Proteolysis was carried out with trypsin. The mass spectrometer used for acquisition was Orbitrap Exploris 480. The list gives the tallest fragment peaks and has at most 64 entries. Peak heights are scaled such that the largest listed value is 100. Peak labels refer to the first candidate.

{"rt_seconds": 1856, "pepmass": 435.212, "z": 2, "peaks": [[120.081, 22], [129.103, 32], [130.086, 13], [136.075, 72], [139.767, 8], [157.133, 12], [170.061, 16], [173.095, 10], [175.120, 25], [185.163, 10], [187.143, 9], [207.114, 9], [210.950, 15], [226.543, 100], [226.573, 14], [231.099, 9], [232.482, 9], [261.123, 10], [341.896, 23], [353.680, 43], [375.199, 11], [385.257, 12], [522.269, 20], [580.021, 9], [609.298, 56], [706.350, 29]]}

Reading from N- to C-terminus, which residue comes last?
Arginine (R).

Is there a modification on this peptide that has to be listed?
No reportable modification.

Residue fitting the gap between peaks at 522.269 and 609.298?
The step is 87.029; serine (S) has residue mass 87.032 and matches it.

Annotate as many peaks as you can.
175.120 is y1; 375.199 is y3; 522.269 is y4; 609.298 is y5; 706.350 is y6; 353.680 is y6²⁺; 261.123 is b2; 120.081 is immonium F; 136.075 is immonium Y

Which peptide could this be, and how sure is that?
YPSFAER (prob. 99%)